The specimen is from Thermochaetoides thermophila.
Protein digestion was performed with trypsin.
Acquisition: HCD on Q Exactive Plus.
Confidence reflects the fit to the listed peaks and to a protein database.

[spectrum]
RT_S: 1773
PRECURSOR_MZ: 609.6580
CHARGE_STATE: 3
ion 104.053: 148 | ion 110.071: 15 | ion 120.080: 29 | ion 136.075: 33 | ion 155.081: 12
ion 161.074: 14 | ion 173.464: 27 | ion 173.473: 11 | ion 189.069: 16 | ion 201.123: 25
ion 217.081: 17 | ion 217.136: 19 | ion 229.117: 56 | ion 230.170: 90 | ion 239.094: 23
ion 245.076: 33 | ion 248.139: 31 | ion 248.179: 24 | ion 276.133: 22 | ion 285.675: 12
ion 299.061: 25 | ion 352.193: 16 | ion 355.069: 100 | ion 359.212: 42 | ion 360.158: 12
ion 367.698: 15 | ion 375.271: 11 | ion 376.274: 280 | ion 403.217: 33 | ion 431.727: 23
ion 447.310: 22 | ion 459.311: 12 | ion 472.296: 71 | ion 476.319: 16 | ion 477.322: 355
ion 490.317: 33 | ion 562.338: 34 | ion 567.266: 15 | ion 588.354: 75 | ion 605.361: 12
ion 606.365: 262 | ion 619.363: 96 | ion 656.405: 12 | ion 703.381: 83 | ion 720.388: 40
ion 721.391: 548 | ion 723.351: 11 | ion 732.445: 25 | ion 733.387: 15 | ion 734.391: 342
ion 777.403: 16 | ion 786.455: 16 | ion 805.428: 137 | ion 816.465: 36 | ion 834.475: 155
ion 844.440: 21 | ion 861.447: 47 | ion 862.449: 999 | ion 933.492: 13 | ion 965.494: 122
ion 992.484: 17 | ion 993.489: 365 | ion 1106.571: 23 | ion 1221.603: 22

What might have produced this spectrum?
[TMT6plex]-ELFDAGMLDETK[TMT6plex], very high

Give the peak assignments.
mz,ion
862.449,b6
721.391,y4
993.489,b7
477.322,y2
734.391,b4
376.274,y1
606.365,y3
834.475,y5
104.053,immonium M
805.428,b5
965.494,a7
619.363,b3
230.170,intact tag
703.381,y4-H2O
588.354,y3-H2O
472.296,b2
229.117,internal LD
359.212,b1
816.465,y5-H2O
245.076,internal DE
120.080,immonium F
201.123,internal LD-CO
1106.571,b8
1221.603,b9
844.440,b6-H2O
217.081,internal DE-CO
189.069,internal GM
352.193,y4-H2O++
161.074,internal GM-CO
459.311,y2-H2O
360.158,internal MLD